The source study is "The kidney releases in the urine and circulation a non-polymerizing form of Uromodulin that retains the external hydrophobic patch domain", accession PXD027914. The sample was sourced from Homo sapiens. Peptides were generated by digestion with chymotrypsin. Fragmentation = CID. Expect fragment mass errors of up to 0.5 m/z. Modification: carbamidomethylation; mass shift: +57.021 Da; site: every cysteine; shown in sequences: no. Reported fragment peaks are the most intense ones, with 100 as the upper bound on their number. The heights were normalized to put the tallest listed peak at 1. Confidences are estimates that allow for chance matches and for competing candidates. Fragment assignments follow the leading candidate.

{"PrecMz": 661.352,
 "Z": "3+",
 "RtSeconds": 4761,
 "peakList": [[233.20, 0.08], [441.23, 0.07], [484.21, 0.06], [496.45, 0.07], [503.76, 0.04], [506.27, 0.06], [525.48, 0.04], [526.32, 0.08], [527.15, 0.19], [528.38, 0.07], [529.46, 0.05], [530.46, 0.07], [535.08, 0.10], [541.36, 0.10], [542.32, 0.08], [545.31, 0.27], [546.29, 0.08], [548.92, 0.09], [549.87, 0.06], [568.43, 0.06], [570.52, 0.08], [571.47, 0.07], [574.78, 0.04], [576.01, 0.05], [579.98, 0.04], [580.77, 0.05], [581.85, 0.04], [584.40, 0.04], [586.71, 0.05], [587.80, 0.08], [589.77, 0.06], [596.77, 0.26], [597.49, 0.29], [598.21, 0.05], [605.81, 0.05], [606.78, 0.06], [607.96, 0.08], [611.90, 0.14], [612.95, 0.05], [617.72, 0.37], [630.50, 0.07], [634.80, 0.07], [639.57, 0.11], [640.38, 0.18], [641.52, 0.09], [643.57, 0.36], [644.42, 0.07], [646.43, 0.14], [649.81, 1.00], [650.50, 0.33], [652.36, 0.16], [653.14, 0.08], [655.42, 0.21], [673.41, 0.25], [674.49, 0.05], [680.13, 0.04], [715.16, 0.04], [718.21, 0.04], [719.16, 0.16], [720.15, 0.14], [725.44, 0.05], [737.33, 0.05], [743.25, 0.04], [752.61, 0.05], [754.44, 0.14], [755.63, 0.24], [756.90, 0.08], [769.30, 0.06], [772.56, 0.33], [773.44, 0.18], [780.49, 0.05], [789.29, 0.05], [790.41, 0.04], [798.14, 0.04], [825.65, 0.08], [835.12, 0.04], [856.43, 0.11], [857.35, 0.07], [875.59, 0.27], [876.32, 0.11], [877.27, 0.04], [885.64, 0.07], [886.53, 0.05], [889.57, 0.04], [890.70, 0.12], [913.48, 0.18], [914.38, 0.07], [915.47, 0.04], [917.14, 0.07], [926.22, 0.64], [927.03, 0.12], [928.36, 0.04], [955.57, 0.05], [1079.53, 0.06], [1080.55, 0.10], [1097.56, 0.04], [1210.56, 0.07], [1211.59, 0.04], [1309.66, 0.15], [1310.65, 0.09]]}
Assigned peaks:
233.20,y2+
545.31,y5+
673.41,y6+
772.56,y7+
885.64,y8+
640.38,b5+
856.43,b7+
913.48,b8+
1097.56,b10+
1210.56,b11+
605.81,b11++
1309.66,b12+
875.59,b16++
926.22,b17++
754.44,y7-H2O+
1079.53,b10-H2O+
1080.55,b10-NH3+
646.43,b12-H2O++
546.29,y5+ isotope
641.52,b5+ isotope
674.49,y6+ isotope
773.44,y7+ isotope
857.35,b7+ isotope
886.53,y8+ isotope
914.38,b8+ isotope
1211.59,b11+ isotope
1310.65,b12+ isotope
First choice: [+42.0106]-EVQLQESGPSLVKPSQTL
How sure: 0.99
Not ruled out: none found
Modified residues: acetylation on the N-terminus | Explained intensity: 34% | Cleavages seen: 9 of 17 | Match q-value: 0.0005 | Order not shown by the fragments: E1-Q5, E6-S7, P9-S10, P14-Q16